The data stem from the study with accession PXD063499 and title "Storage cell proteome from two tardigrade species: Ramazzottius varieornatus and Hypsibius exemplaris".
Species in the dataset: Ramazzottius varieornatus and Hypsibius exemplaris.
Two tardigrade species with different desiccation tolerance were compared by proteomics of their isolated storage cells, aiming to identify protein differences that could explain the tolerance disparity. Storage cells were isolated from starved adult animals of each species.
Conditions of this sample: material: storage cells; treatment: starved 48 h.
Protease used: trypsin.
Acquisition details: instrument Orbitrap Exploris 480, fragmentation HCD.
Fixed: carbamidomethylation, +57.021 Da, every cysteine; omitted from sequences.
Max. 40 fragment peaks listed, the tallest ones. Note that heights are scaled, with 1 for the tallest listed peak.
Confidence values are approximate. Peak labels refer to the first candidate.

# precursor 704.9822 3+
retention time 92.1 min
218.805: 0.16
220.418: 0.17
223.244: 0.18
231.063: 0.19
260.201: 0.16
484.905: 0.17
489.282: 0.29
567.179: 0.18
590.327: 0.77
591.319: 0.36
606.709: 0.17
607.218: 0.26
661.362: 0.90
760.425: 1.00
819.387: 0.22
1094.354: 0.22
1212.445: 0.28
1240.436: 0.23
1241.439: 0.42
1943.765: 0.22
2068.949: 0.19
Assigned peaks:
y4	489.28
y5 +T	590.33
y6 +A	661.36
y7 +V	760.43
b2 +DD	231.06
b10	1240.44
Matches:
  DDDSNFHM[Oxidation]DFIVATSNLR 90%
Chemical formula: C89H133N25O33S
Calculated mass: 2111.9218 Da
Mass error: +1.4 ppm
Backbone bonds with an ion: 6 of 17
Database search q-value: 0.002
Precursor neutral mass: 2111.925 Da
Order not fixed by the main ion series: D3-F10, S15-R18